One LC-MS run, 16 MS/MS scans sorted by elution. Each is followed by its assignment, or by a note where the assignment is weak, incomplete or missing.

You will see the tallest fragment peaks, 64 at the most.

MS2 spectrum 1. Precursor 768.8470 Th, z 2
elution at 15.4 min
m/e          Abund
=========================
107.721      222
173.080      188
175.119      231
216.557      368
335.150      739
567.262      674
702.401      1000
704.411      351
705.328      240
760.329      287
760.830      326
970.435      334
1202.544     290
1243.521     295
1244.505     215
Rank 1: HRTGDEITYQ[+0.9840]C[+57.0215]R
How sure: 85%
Peak identities: y1 at 175.119 | y2 at 335.150 | y7 at 970.435 | y10 at 1243.521 | b5 at 567.262 | b10 at 1202.544 | precursor-NH3^2+ at 760.329 | precursor-NH3^2+ 13C at 760.830

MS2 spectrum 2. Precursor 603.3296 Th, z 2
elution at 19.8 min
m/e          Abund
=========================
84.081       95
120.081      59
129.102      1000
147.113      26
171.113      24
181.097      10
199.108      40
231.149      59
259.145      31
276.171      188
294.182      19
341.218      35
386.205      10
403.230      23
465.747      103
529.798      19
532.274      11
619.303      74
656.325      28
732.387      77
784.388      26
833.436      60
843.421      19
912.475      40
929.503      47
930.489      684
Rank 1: FKPTLSQ[+0.9840]QQK
How sure: 95%
Peak identities: y1 at 147.113 | y3 at 403.230 | y4 at 532.274 | y5 at 619.303 | y6 at 732.387 | y7 at 833.436 | y8 at 930.489 | y8^2+ at 465.747 | y9^2+ at 529.798 | b2 at 276.171 | b5^2+ at 294.182 | y1-H2O at 129.102 | y3-NH3 at 386.205 | y8-H2O at 912.475 | b2-NH3 at 259.145 | internal-PT-CO at 171.113 | internal-PT-H2O at 181.097 | internal-PT at 199.108 | internal-PTLSQ[+0.9840]Q at 656.325 | Imm-K-NH3 at 84.081 | Imm-F at 120.081

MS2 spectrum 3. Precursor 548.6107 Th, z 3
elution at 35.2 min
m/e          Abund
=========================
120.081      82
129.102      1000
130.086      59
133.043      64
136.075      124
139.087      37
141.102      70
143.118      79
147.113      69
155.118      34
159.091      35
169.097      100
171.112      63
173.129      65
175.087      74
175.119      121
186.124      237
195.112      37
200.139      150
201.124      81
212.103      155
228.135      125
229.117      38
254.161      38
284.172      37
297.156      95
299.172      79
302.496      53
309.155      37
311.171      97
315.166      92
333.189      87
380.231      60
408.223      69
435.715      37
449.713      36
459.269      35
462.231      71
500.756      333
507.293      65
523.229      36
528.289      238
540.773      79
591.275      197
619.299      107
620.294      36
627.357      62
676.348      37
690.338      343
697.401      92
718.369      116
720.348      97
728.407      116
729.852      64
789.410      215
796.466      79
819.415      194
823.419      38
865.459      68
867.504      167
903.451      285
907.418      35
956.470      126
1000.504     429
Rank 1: KSAMETVLQ[+0.9840]YC[+57.0215]KGK
How sure: 20%
Next best: PNVPEKGSGDKWSNK with an M+1 precursor (15%); KSAMETVLQYC[+57.0215]KGK with an M+1 precursor (10%)
Peak identities for the leading candidate: y1 at 147.113 | y1-H2O at 129.102 | y1-NH3 at 130.086 | y2-H2O at 186.124 | y9-NH3^2+ at 540.773 | Imm-C(cam) at 133.043 | Imm-Y at 136.075

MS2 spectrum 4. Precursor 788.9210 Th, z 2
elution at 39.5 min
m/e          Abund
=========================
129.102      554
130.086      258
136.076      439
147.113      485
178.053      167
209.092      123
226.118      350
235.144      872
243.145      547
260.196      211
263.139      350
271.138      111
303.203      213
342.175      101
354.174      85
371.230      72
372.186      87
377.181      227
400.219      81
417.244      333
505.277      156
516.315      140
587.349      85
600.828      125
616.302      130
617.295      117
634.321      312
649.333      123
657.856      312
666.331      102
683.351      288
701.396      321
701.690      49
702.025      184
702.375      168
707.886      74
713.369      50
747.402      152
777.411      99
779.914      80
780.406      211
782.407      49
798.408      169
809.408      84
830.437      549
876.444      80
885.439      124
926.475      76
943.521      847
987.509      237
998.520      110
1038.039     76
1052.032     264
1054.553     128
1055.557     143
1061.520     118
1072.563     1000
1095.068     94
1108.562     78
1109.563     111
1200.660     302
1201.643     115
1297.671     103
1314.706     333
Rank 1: YVNKEIQ[+0.9840]NAVNGVK
How sure: 98%
Peak identities: y1 at 147.113 | y3 at 303.203 | y4 at 417.244 | y5 at 516.315 | y6 at 587.349 | y7 at 701.396 | y8 at 830.437 | y9 at 943.521 | y10 at 1072.563 | y11 at 1200.660 | y11^2+ at 600.828 | y12 at 1314.706 | y12^2+ at 657.856 | b2 at 263.139 | b3 at 377.181 | b4 at 505.277 | b5 at 634.321 | b6 at 747.402 | b7 at 876.444 | b9 at 1061.520 | b12^2+ at 666.331 | y1-H2O at 129.102 | y1-NH3 at 130.086 | y4-NH3 at 400.219 | y10-H2O at 1054.553 | y12-NH3 at 1297.671 | y12-NH3^2+ at 649.333 | b5-H2O at 616.302 | b5-NH3 at 617.295 | a2 at 235.144 | precursor-H2O^2+ at 779.914 | precursor-NH3^2+ at 780.406 | internal-NK at 243.145 | internal-VNG at 271.138 | internal-AVNG at 342.175 | internal-NKE-H2O at 354.174 | internal-KEI at 371.230 | internal-NKE at 372.186 | Imm-Y at 136.076 | y10-H2O 13C at 1055.557

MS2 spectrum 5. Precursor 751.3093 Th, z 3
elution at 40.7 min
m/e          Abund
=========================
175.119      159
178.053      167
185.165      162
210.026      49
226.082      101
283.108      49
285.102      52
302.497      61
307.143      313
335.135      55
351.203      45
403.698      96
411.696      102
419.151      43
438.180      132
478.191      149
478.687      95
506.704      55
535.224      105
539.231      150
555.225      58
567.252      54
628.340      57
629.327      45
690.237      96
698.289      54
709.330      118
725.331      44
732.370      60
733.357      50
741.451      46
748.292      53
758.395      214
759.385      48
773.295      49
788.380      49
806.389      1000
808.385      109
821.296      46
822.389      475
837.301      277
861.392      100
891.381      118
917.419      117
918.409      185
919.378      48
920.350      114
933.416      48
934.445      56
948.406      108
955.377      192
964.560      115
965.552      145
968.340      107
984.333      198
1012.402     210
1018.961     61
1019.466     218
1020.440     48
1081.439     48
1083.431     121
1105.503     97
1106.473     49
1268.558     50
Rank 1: M[+31.9898]HSMNGFM[+15.9949]YGNQPGLTMC[+57.0215]K
How sure: 45%
Next best: MHSM[+31.9898]NGFM[+15.9949]YGNQPGLTMC[+57.0215]K (40%)
Peak identities for the leading candidate: y2 at 307.143 | y3 at 438.180 | y4 at 539.231 | y6 at 709.330 | y7 at 806.389 | y7^2+ at 403.698 | y8 at 934.445 | y10 at 1105.503 | y11 at 1268.558 | b6 at 690.237 | b7 at 837.301 | b7^2+ at 419.151 | b8 at 984.333 | y7-H2O at 788.380 | y8-NH3 at 917.419 | internal-YGN at 335.135

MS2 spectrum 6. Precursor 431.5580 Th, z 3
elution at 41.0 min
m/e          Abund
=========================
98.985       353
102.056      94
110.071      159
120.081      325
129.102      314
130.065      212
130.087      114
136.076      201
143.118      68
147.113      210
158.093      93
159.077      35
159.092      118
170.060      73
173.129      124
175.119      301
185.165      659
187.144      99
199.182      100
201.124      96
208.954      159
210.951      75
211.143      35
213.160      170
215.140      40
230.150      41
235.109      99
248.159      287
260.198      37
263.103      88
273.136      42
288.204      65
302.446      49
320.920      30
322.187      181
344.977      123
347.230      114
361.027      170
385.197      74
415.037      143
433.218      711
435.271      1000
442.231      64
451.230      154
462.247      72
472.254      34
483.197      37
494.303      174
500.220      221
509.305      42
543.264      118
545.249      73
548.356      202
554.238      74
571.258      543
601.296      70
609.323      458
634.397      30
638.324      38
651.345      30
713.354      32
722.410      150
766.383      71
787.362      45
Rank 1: NRNN[+0.9840]ALDFVTK
How sure: 70%
Next best: N[+0.9840]RNNALDFVTK (15%); NRN[+0.9840]NALDFVTK (15%)
Peak identities for the leading candidate: y1 at 147.113 | y2 at 248.159 | y3 at 347.230 | y4 at 494.303 | y5 at 609.323 | y6 at 722.410 | b3 at 385.197 | b4 at 500.220 | b5 at 571.258 | y1-H2O at 129.102 | y1-NH3 at 130.087 | y2-H2O at 230.150 | b4-NH3 at 483.197 | b5-NH3 at 554.238 | a5 at 543.264 | Imm-F at 120.081

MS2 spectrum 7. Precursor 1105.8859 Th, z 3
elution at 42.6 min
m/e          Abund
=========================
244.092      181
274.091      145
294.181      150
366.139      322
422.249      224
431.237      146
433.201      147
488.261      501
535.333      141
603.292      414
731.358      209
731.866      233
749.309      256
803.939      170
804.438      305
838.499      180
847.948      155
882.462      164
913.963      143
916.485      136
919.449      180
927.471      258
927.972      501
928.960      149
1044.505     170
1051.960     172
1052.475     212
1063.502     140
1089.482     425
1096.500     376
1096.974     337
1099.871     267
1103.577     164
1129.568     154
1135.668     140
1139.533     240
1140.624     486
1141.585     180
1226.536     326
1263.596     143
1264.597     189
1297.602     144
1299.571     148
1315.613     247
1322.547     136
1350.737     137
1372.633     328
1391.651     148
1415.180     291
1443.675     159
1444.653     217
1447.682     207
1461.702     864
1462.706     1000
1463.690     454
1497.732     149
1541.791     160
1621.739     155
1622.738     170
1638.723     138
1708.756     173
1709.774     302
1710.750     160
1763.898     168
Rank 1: KGHVLFRPTVSQQQ[+0.9840]SC[+57.0215]PTC[+57.0215]STSLLNGHFK
How sure: 25%
Next best: KGHVLFRPTVSQQ[+0.9840]QSC[+57.0215]PTC[+57.0215]STSLLNGHFK (25%); KGHVLFRPTVSQ[+0.9840]QQSC[+57.0215]PTC[+57.0215]STSLLNGHFK (15%); KGHVLFRPTVSQQQSC[+57.0215]PTC[+57.0215]STSLLN[+0.9840]GHFK (10%)
Peak identities for the leading candidate: y2 at 294.181 | y3 at 431.237 | y4 at 488.261 | y10 at 1103.577 | y11 at 1263.596 | y13 at 1461.702 | y13^2+ at 731.358 | y14 at 1621.739 | y15 at 1708.756 | y25^2+ at 1447.682 | b4 at 422.249 | b5 at 535.333 | b7 at 838.499 | b10 at 1135.668 | b12 at 1350.737 | b14^2+ at 804.438 | b15^2+ at 847.948 | b16^2+ at 927.972 | b16-NH3^2+ at 919.449 | precursor-H2O^3+ at 1099.871 | y13^2+ 13C at 731.866 | y11 13C at 1264.597 | y13 13C at 1462.706 | y14 13C at 1622.738 | y15 13C at 1709.774

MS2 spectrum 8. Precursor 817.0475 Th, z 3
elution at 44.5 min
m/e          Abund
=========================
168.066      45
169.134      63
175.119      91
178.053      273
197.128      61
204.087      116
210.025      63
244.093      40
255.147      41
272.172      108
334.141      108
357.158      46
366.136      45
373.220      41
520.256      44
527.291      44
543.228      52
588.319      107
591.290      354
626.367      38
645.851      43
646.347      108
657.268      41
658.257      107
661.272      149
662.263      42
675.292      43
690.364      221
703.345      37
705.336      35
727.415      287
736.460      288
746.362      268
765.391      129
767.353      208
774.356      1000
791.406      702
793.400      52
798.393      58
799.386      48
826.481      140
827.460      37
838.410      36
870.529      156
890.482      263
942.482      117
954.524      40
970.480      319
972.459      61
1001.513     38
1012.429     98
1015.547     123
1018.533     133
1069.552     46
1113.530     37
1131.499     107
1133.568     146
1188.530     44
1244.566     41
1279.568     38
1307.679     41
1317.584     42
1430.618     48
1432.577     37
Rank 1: RQEC[+57.0215]SIPVC[+57.0215]GQ[+0.9840]DQVTVAM[+15.9949]TPR
How sure: 65%
Next best: RQEC[+57.0215]SIPVC[+57.0215]GQDQVTVAM[+15.9949]TPR with an M+1 precursor (25%)
Peak identities for the leading candidate: y1 at 175.119 | y2 at 272.172 | y3 at 373.220 | y4 at 520.256 | y5 at 591.290 | y6 at 690.364 | y7 at 791.406 | y8 at 890.482 | y9 at 1018.533 | y10 at 1133.568 | b5 at 661.272 | b6 at 774.356 | b8 at 970.480 | y2-NH3 at 255.147 | y5-CH4SO at 527.291 | y6-CH4SO at 626.367 | y7-CH4SO at 727.415 | y8-CH4SO at 826.481 | y9-NH3 at 1001.513 | a6 at 746.362 | a8 at 942.482 | internal-PV-CO at 169.134 | internal-PV at 197.128 | internal-DQ at 244.093 | internal-PVC[+57.0215] at 357.158 | internal-PVC[+57.0215]GQ[+0.9840] at 543.228

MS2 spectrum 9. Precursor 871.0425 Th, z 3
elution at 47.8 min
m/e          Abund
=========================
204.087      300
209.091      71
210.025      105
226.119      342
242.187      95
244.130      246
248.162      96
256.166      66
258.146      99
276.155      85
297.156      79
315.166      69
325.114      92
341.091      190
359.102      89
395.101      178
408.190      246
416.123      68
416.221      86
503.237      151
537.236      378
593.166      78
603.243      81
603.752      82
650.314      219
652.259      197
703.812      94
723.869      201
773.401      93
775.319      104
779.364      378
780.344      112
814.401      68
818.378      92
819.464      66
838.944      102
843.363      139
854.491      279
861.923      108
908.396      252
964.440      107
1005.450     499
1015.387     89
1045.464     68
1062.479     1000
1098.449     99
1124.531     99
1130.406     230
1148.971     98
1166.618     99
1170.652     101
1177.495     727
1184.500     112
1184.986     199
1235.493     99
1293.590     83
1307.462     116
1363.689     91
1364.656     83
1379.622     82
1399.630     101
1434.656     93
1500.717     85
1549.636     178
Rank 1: DKATFGC[+57.0215]HD[-18.0106]GYSLDGPEEIEC[+57.0215]TK
How sure: 45%
Next best: DKATFGC[+57.0215]HDGYS[-18.0106]LDGPEEIEC[+57.0215]TK (35%)
Peak identities for the leading candidate: y2 at 248.162 | y3 at 408.190 | y4 at 537.236 | y5 at 650.314 | y6 at 779.364 | y7 at 908.396 | y8 at 1005.450 | y8^2+ at 503.237 | y9 at 1062.479 | y10 at 1177.495 | y19^2+ at 1098.449 | y20^2+ at 1148.971 | y21^2+ at 1184.500 | b2 at 244.130 | b3 at 315.166 | b4 at 416.221 | b7 at 780.344 | b14 at 1549.636 | b14^2+ at 775.319 | y9-NH3 at 1045.464 | b2-H2O at 226.119 | b3-H2O at 297.156 | b12-H2O^2+ at 652.259 | b16-H2O^2+ at 843.363

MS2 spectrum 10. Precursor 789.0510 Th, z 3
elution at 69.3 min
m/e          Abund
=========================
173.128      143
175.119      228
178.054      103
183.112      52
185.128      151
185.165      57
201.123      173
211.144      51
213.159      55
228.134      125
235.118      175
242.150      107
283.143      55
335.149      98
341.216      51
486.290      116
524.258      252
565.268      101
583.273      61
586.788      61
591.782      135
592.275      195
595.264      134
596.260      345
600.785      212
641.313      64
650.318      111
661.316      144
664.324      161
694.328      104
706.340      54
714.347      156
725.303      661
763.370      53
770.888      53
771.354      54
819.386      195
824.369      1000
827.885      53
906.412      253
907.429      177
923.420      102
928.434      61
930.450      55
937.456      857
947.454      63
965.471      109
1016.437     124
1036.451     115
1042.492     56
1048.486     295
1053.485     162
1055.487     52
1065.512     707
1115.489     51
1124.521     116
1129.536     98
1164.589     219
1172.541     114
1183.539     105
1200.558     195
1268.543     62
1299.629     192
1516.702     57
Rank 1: ALSKHQ[+0.9840]DFNSAVQLVENFC[+57.0215]R with an M+1 precursor
How sure: 90%
Peak identities: y1 at 175.119 | y2 at 335.149 | y4 at 596.260 | y5 at 725.303 | y6 at 824.369 | y7 at 937.456 | y8 at 1065.512 | y9 at 1164.589 | b2 at 185.128 | b9 at 1042.492 | b10^2+ at 565.268 | b11 at 1200.558 | b11^2+ at 600.785 | b12 at 1299.629 | b12^2+ at 650.318 | b13^2+ at 714.347 | b14^2+ at 770.888 | y8-NH3 at 1048.486 | y8-H2O^2+ at 524.258 | b7-H2O at 763.370 | b11-NH3 at 1183.539 | b11-H2O^2+ at 591.782 | b11-NH3^2+ at 592.275 | b12-H2O^2+ at 641.313 | internal-LS-CO at 173.128 | internal-LS-H2O at 183.112 | internal-LV-CO at 185.165 | internal-LS at 201.123 | internal-LV at 213.159 | internal-VQ at 228.134 | internal-QL at 242.150 | internal-VQL at 341.216

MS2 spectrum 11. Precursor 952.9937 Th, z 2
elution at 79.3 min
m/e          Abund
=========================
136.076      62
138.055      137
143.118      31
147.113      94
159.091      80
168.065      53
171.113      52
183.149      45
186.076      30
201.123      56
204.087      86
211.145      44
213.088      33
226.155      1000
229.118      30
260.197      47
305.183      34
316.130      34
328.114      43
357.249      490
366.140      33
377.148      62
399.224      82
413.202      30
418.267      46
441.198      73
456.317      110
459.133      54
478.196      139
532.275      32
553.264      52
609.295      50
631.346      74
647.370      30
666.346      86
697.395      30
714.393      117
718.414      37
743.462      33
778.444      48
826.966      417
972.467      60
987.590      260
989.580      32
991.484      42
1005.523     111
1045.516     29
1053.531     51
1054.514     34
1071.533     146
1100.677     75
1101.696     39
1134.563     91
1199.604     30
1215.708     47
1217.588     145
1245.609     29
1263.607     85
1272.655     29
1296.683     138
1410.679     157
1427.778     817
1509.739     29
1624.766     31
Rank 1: TC[+47.9847]PKPDDLPFSTVVPLK
How sure: 85%
Peak identities: y1 at 147.113 | y2 at 260.197 | y3 at 357.249 | y4 at 456.317 | y7 at 743.462 | y9 at 987.590 | y10 at 1100.677 | y11 at 1215.708 | y13 at 1427.778 | y13^2+ at 714.393 | y14^2+ at 778.444 | y15^2+ at 826.966 | b4 at 478.196 | internal-LP-CO at 183.149 | internal-TV at 201.123 | internal-LP at 211.145 | internal-PD at 213.088 | internal-PK at 226.155 | internal-DL at 229.118 | internal-PDD at 328.114 | internal-C[+47.9847]PK at 377.148 | internal-PDDL at 441.198 | internal-PFSTV at 532.275 | internal-PKPDD at 553.264 | internal-PFSTVV at 631.346 | internal-PKPDDL at 666.346

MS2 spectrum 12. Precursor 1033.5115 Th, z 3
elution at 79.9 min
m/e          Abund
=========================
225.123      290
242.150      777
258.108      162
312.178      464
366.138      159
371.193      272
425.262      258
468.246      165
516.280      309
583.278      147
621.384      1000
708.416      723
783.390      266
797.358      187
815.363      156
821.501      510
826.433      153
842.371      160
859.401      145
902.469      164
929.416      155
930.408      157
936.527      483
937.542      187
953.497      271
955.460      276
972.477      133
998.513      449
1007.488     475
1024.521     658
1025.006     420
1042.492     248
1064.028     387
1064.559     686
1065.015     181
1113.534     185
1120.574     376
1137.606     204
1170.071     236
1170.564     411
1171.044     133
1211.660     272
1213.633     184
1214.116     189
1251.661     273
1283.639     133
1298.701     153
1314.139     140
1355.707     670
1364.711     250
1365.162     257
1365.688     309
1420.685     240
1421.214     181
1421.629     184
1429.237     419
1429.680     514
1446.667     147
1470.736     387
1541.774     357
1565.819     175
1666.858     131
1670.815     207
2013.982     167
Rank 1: LQETSNWLLSQQQ[+0.9840]ADGSFQDLSPVIHR
How sure: 75%
Next best: LQETSNWLLSQ[+0.9840]QQADGSFQDLSPVIHR (15%); LQETSNWLLSQQ[+0.9840]QADGSFQDLSPVIHR (10%)
Peak identities for the leading candidate: y2 at 312.178 | y3 at 425.262 | y5 at 621.384 | y6 at 708.416 | y7 at 821.501 | y8 at 936.527 | y10 at 1211.660 | y12 at 1355.707 | y13 at 1470.736 | y14 at 1541.774 | y15 at 1670.815 | y18 at 2013.982 | y18^2+ at 1007.488 | y19^2+ at 1064.028 | y20^2+ at 1120.574 | y23^2+ at 1314.139 | b2 at 242.150 | b3 at 371.193 | b7 at 859.401 | b8 at 972.477 | y25-NH3^2+ at 1420.685 | b2-NH3 at 225.123 | b7-NH3 at 842.371 | b8-NH3 at 955.460 | b11-NH3 at 1283.639 | internal-QE at 258.108

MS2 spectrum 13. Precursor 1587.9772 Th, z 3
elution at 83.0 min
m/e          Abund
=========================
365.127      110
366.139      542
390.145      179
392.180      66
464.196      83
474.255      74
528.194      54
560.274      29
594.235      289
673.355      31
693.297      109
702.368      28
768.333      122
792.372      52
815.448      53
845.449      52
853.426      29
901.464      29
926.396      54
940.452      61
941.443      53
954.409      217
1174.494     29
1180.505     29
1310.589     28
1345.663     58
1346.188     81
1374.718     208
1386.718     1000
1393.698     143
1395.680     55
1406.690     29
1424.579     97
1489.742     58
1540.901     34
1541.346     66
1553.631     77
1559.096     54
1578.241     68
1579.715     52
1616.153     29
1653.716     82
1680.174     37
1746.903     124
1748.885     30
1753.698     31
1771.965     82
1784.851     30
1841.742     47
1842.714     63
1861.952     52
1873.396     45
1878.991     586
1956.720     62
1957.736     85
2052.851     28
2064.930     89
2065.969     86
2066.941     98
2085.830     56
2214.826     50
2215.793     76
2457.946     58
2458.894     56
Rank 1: DTWVEHWPEEDEC[+57.0215]QDEEN[+0.9840]QKQC[+57.0215]QDLGAFTESM[+15.9949]VVFGC[+57.0215]PN with an M+1 precursor
How sure: 40%
Next best: DTWVEHWPEEDEC[+57.0215]Q[+0.9840]DEENQKQC[+57.0215]QDLGAFTESM[+15.9949]VVFGC[+57.0215]PN with an M+1 precursor (25%); DTWVEHWPEEDEC[+57.0215]Q[+0.9840]DEENQ[+0.9840]KQC[+57.0215]QDLGAFTESM[+15.9949]VVFGC[+57.0215]PN (10%); DTWVEHWPEEDEC[+57.0215]Q[+0.9840]DEEN[+0.9840]QKQC[+57.0215]QDLGAFTESM[+15.9949]VVFGC[+57.0215]PN (5%)
Peak identities for the leading candidate: y3 at 390.145 | y5 at 594.235 | y6 at 693.297 | y7 at 792.372 | b6 at 768.333 | b7 at 954.409 | b9 at 1180.505 | b11 at 1424.579 | b12 at 1553.631 | b15 at 1956.720 | b17 at 2214.826 | b24^2+ at 1559.096 | internal-FGC[+57.0215] at 365.127 | internal-VFGC[+57.0215] at 464.196 | b15 13C at 1957.736

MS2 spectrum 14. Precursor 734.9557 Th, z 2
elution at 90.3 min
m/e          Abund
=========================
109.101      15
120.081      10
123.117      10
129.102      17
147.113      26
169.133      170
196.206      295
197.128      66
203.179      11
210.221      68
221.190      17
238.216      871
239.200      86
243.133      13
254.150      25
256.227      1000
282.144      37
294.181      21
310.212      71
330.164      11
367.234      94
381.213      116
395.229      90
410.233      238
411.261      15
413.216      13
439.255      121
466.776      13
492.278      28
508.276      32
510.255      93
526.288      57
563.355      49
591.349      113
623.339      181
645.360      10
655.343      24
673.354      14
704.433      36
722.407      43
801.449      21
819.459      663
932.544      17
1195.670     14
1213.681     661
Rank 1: no reliable match

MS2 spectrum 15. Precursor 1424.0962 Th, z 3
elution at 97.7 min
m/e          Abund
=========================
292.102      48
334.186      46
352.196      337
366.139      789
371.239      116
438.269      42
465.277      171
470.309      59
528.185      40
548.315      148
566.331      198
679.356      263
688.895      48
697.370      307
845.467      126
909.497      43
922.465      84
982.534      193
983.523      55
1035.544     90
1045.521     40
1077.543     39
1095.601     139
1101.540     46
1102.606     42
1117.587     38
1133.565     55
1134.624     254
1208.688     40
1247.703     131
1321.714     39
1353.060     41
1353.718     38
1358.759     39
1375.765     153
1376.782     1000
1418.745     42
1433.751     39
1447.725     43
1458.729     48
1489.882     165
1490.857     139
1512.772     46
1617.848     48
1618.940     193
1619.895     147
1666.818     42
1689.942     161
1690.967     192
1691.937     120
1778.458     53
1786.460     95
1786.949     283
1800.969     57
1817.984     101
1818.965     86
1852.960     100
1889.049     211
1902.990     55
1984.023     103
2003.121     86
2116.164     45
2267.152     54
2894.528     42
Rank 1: TIHLTMPQLVLQGSYDLQ[+0.9840]DLLAQAELPAILHTELNLQK with an M+1 precursor
How sure: 80%
Next best: TIHLTMPQLVLQ[+0.9840]GSYDLQDLLAQAELPAILHTELNLQK with an M+1 precursor (10%)
Peak identities for the leading candidate: y7 at 845.467 | y8 at 982.534 | y9 at 1095.601 | y9^2+ at 548.315 | y10 at 1208.688 | y12 at 1376.782 | y12^2+ at 688.895 | y13 at 1489.882 | y14 at 1618.940 | y15 at 1689.942 | y16 at 1817.984 | y16^2+ at 909.497 | y17 at 1889.049 | y26 at 2894.528 | y26^2+ at 1447.725 | y29^2+ at 1617.848 | y32^2+ at 1786.949 | y34^2+ at 1902.990 | b3 at 352.196 | b4 at 465.277 | b5 at 566.331 | b6 at 697.370 | b8 at 922.465 | b9 at 1035.544 | b10 at 1134.624 | b11 at 1247.703 | b12 at 1375.765 | y16-NH3 at 1800.969 | y32-NH3^2+ at 1778.458 | b3-H2O at 334.186 | b6-H2O at 679.356 | b10-NH3 at 1117.587 | b12-NH3 at 1358.759 | b33-H2O^2+ at 1818.965 | internal-PQLV at 438.269

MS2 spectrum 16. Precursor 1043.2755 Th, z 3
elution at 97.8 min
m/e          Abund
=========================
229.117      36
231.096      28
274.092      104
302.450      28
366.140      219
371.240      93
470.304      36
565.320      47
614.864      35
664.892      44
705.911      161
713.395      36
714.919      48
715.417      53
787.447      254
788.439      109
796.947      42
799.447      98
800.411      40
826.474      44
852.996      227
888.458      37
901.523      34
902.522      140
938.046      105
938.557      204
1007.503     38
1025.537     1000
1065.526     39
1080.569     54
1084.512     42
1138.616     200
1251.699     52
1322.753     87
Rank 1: RVHANPLLIDVVTYLVALIPEPSAQQLR with an M+2 precursor
How sure: 90%
Peak identities: y7 at 799.447 | y9 at 1025.537 | y10 at 1138.616 | y11 at 1251.699 | y12 at 1322.753 | b7 at 788.439 | b8 at 901.523 | b10^2+ at 565.320 | b11^2+ at 614.864 | b13^2+ at 714.919 | b15^2+ at 852.996 | b16^2+ at 902.522 | b17^2+ at 938.046 | b13-H2O^2+ at 705.911 | b14-H2O^2+ at 787.447 | internal-ID at 229.117 | b13^2+ 13C at 715.417

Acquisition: The sample material stems from Homo sapiens. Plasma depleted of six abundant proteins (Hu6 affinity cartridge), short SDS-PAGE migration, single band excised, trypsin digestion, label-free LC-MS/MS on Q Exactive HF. Sample details: material: depleted plasma; treatment: adalimumab; clinical group: axial spondyloarthritis, non-responder. Peptides were generated by digestion with trypsin. Data were collected on Q Exactive HF.